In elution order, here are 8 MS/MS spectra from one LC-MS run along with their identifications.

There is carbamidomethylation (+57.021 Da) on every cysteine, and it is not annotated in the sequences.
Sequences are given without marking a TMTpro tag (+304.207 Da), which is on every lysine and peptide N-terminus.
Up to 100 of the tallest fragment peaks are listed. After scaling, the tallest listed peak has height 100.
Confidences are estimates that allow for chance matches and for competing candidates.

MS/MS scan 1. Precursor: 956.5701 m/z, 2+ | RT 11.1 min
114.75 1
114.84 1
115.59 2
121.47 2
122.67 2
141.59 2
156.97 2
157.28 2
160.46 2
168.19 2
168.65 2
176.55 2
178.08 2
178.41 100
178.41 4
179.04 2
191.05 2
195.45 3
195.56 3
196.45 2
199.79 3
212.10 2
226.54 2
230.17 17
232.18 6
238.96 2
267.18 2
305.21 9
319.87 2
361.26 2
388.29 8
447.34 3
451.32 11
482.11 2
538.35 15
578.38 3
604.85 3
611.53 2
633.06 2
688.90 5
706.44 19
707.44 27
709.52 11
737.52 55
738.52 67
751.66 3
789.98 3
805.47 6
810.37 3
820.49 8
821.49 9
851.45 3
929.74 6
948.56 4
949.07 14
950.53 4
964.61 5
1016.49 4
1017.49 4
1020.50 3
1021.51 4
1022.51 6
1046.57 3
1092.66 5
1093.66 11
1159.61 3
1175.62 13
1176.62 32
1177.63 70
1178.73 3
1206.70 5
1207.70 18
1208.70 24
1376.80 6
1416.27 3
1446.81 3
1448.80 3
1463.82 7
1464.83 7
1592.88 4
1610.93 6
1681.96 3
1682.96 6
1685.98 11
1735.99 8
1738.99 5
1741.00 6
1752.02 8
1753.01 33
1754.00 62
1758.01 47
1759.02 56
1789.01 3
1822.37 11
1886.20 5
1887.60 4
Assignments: 305.21 intact tag, 451.32 y1, 538.35 y2, 706.44 y4, 709.52 a1, 737.52 b1, 820.49 y5, 1092.66 b4, 1175.62 y8, 1206.70 b5
Likeliest peptide: KPEENPASK
Posterior probability: 90%

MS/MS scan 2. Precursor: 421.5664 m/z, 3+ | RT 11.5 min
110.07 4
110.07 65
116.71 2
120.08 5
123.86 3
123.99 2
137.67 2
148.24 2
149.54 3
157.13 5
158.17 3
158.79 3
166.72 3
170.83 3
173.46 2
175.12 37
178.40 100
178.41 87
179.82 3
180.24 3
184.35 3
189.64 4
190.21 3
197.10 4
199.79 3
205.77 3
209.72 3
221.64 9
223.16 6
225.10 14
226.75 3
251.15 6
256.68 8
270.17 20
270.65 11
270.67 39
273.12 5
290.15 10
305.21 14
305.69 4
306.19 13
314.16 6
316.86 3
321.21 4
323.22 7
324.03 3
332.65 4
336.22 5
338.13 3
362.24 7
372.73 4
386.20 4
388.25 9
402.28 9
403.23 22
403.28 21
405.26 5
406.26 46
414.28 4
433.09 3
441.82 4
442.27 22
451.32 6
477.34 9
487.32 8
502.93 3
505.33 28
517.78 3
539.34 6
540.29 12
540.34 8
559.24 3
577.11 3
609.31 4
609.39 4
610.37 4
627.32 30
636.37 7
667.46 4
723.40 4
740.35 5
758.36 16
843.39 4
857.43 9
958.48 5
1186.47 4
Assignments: 110.07 Imm-H, 175.12 y1, 270.65 y4(2+), 273.12 y2-NH3, 290.15 y2, 305.21 intact tag, 314.16 y5(2+), 386.20 y3-NH3, 403.23 y3, 406.26 b1, 477.34 a2, 487.32 b2-H2O, 505.33 b2, 540.29 y4, 609.31 y5-H2O, 627.32 y5, 636.37 b3, 723.40 b4, 740.35 y6-H2O, 758.36 y6, 857.43 y7
Likeliest peptide: TVMSHLDR
Posterior probability: 99%

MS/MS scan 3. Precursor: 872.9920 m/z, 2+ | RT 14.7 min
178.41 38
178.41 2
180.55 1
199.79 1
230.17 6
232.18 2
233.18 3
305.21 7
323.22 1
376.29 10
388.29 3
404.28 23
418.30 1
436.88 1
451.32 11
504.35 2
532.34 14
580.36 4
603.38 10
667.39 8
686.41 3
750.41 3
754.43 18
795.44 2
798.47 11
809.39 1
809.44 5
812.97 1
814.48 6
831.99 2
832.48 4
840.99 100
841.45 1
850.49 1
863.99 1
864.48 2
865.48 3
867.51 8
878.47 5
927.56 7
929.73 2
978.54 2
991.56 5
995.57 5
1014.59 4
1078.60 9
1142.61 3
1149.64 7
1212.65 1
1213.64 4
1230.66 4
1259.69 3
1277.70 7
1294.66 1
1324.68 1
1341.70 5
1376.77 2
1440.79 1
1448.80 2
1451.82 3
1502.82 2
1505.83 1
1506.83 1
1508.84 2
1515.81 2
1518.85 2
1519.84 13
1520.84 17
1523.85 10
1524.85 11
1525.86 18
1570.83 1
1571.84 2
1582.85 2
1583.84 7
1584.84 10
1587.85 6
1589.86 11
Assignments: 305.21 intact tag, 376.29 a1, 404.28 b1, 451.32 y1, 504.35 a2, 532.34 b2, 580.36 y2, 603.38 b3, 667.39 y3, 686.41 b4-CH4SO, 750.41 b4, 754.43 y4, 814.48 b5-CH4SO, 840.99 parent-CH4SO(2+), 850.49 y5-NH3, 863.99 parent-H2O(2+), 864.48 parent-NH3(2+), 867.51 y5, 878.47 b5, 927.56 b6-CH4SO, 978.54 y6-NH3, 991.56 b6, 995.57 y6, 1014.59 b7-CH4SO, 1078.60 y7-CH4SO, 1142.61 y7, 1149.64 y8-CH4SO, 1213.64 y8, 1230.66 b9-CH4SO, 1277.70 y9-CH4SO, 1294.66 b9, 1324.68 y9-NH3, 1341.70 y9
Likeliest peptide: VQAM(ox)QISSEK
Posterior probability: 99%

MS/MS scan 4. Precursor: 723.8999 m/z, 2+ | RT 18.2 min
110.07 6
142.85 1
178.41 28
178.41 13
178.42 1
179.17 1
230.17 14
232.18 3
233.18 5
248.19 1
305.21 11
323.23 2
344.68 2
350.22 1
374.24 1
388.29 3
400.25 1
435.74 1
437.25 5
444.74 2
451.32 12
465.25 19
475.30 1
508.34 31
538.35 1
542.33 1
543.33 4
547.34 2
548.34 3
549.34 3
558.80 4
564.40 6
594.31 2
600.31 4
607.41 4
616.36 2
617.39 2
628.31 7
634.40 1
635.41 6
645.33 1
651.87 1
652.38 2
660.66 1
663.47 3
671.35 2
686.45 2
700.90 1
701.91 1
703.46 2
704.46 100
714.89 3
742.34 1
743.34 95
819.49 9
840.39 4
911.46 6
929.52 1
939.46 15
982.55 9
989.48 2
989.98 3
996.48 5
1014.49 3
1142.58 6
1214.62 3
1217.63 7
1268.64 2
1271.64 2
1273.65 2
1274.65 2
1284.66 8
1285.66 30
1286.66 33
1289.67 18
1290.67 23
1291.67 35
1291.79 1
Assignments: 305.21 intact tag, 437.25 a1, 451.32 y1, 465.25 b1, 508.34 y2, 600.31 a2, 607.41 y3, 628.31 b2, 686.45 y4-H2O, 704.46 y4, 714.89 parent-H2O(2+), 743.34 b3, 819.49 y5, 840.39 b4, 911.46 a5, 939.46 b5, 982.55 y6, 996.48 b6
Likeliest peptide: CYDPVGK
Posterior probability: 99%

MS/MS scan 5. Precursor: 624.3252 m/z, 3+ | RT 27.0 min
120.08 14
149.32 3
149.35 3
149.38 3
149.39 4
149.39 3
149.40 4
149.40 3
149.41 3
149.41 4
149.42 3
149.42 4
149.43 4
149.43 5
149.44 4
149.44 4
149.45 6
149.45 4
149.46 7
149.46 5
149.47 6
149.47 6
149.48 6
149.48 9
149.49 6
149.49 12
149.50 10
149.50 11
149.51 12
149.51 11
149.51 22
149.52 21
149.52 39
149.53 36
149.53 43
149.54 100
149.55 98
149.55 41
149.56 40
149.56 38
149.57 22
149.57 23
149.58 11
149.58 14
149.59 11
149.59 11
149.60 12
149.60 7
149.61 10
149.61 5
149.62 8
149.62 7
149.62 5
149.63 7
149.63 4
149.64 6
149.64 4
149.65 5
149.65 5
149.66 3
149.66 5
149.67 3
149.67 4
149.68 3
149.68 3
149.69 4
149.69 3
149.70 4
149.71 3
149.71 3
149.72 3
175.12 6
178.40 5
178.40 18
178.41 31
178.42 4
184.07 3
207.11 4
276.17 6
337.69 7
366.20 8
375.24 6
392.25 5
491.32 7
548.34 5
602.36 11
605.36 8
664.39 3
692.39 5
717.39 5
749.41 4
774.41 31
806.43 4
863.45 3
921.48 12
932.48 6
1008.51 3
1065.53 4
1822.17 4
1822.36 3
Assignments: 120.08 Imm-F, 175.12 y1, 276.17 y2, 375.24 y3, 392.25 b1, 491.32 b2, 548.34 b3, 602.36 y5, 605.36 b4, 664.39 a5, 692.39 b5, 717.39 y6, 749.41 b6, 774.41 y7, 806.43 b7, 863.45 b8, 921.48 y8, 932.48 b9-H2O, 1008.51 y9, 1065.53 y10
Likeliest peptide: SVGGSGGGSFGDNLVTR
Posterior probability: 90%

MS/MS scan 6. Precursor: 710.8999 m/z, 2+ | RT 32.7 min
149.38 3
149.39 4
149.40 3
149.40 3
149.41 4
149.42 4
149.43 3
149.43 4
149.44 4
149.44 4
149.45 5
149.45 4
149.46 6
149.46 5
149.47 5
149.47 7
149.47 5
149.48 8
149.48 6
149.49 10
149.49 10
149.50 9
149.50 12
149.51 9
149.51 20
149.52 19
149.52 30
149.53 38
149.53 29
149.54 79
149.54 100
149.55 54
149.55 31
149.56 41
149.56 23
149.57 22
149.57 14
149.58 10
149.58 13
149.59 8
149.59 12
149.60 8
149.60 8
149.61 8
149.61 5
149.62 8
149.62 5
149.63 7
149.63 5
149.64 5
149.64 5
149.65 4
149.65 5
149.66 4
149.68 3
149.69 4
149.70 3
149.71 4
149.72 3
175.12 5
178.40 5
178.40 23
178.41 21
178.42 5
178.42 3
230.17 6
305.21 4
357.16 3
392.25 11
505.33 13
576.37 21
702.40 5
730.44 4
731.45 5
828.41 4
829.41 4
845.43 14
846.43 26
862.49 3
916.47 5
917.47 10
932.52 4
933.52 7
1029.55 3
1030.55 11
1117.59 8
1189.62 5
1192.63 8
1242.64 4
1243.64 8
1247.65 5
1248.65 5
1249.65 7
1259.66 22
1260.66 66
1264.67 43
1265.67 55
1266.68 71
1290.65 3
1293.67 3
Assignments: 175.12 y1, 305.21 intact tag, 392.25 b1, 505.33 b2, 576.37 b3, 730.44 b5, 828.41 y9-NH3, 845.43 y9, 916.47 y10, 932.52 b7, 1029.55 y11
Likeliest peptide: SLAPGMALGSGR
Posterior probability: 90%

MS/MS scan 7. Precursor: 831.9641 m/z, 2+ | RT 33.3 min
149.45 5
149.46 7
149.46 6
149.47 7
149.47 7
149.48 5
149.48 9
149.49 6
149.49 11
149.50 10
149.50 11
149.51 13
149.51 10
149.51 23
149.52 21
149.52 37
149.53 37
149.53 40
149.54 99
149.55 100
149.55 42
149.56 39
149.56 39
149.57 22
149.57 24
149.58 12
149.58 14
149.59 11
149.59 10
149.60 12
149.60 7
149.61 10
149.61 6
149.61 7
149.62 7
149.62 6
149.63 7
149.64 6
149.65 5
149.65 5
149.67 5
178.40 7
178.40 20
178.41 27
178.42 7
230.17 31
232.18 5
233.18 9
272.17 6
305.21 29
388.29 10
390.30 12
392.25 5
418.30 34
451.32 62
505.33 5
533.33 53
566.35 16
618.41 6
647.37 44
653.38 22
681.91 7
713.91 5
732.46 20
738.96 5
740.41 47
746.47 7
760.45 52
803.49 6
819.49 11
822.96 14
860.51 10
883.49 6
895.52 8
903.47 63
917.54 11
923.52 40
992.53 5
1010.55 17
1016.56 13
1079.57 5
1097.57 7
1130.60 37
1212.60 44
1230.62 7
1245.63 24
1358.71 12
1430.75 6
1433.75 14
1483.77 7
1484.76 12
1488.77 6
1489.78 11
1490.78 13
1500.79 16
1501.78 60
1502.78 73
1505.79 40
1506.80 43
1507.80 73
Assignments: 305.21 intact tag, 390.30 a1, 418.30 b1, 451.32 y1, 505.33 a2, 533.33 b2, 566.35 y2, 647.37 b3, 653.38 y3, 732.46 a4, 740.41 y4, 760.45 b4, 822.96 parent-H2O(2+), 895.52 a5, 903.47 y5, 923.52 b5, 992.53 b6-H2O, 1010.55 b6, 1016.56 y6, 1079.57 b7-H2O, 1097.57 b7, 1130.60 y7, 1212.60 b8, 1245.63 y8
Likeliest peptide: LDNIYSSDK
Posterior probability: 99%

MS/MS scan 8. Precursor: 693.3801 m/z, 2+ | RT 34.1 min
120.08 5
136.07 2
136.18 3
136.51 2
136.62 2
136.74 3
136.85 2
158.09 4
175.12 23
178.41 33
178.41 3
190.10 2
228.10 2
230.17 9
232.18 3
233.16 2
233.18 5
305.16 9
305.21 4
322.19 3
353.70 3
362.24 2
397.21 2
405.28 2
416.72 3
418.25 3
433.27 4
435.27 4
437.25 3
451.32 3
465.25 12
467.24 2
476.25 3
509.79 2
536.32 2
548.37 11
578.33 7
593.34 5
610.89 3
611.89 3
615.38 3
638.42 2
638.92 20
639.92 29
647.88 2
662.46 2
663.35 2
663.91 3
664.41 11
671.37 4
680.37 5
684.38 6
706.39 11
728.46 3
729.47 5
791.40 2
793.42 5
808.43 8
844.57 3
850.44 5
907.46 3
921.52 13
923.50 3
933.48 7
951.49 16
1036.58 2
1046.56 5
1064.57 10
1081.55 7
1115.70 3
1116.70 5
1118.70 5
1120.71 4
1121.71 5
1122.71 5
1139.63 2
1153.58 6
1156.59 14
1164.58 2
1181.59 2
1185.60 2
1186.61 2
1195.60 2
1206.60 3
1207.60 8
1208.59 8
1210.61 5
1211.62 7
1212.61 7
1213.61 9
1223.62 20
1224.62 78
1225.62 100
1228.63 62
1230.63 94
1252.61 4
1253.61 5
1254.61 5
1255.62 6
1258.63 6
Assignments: 120.08 Imm-F, 158.09 y1-NH3, 175.12 y1, 305.16 y2-NH3, 305.21 intact tag, 322.19 y2, 418.25 y3-NH3, 435.27 y3, 437.25 a1, 465.25 b1, 536.32 y4, 578.33 b2, 593.34 y5, 663.35 y6-NH3, 680.37 y6, 684.38 parent-H2O(2+), 706.39 b3, 791.40 y7-NH3, 793.42 b4, 808.43 y7, 850.44 b5, 921.52 y8, 923.50 a6, 933.48 b6-H2O, 951.49 b6, 1036.58 a7, 1046.56 b7-H2O, 1064.57 b7
Likeliest peptide: CLQSGTLFR
Posterior probability: 99%

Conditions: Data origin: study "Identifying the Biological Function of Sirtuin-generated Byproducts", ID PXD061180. The material is from Homo sapiens. The study asks whether O-acetyl-ADP-ribose, a byproduct of sirtuin deacetylation, and related metabolites bind proteins. HCT116 cell lysates were treated with water or each metabolite, heated over a temperature gradient, and the soluble proteome was quantified in one TMTpro multiplex using a proteome integral solubility (PISA) assay. The runs are basic reversed-phase fractions of that single multiplex. Sample details: strain: HCT116; material: cell lysate; extract: soluble fraction after 48-58 °C heat gradient; multiplexed treatments: water control, O-acetyl-ADP-ribose, ADP-ribose, nicotinamide, NAD, AMP (1 mM each). The protein sample was treated with trypsin for digestion. The mass spectrometer used was Orbitrap Fusion Lumos, with HCD as the fragmentation method.